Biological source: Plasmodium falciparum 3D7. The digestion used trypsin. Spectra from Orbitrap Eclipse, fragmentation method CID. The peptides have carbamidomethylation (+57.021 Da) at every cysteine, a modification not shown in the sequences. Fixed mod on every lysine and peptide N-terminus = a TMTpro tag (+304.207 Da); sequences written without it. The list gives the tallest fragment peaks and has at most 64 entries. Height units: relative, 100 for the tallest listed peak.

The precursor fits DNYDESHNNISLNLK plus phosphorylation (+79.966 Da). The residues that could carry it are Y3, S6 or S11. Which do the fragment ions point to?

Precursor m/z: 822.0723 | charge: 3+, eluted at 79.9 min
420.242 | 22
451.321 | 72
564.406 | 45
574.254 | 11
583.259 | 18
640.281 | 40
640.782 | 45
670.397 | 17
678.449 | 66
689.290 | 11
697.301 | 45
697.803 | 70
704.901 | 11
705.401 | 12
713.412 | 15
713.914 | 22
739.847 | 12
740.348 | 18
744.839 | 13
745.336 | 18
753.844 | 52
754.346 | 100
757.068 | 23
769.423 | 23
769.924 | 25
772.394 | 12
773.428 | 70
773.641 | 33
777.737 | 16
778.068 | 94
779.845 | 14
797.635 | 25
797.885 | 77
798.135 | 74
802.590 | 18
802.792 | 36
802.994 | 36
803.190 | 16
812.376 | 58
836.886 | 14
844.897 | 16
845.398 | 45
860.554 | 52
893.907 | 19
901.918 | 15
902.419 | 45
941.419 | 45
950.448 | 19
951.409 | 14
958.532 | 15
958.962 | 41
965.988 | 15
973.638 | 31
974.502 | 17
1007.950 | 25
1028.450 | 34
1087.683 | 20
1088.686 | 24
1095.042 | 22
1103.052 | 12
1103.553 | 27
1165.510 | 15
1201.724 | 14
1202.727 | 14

The modification is located at S11, i.e. DNYDESHNNIS(+79.97)LNLK. A fit to b8++ at 640.281, b9++ at 697.301 and b10++ at 753.844 is obtained with S11 and not with S6. When tested against b9++ at 697.301, b10++ at 753.844 and b4+ at 812.376, the placement at S11 holds and the placement at Y3 does not.

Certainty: very high
What each peak is:
- y1+, 451.321
- y2+, 564.406
- y3+, 678.449
- y5+, 958.532
- b1+, 420.242
- b4+, 812.376
- b5+, 941.419
- b6+, 1028.450
- b7+, 1165.510
- b7++, 583.259
- b8++, 640.281
- b9++, 697.301
- b10++, 753.844
- y5-H3PO4+, 860.554
- y6-H3PO4+, 973.638
- y7-H3PO4+, 1087.683
- y8-H3PO4+, 1201.724
- y10-H3PO4++, 713.412
- b7-H2O++, 574.254
- b10-H2O++, 744.839
- b10-NH3++, 745.336
- b12-H3PO4++, 844.897
- b13-H3PO4++, 901.918
- b8++ isotope, 640.782
- b9++ isotope, 697.803
- y10-H3PO4++ isotope, 713.914
- y7-H3PO4+ isotope, 1088.686
- y8-H3PO4+ isotope, 1202.727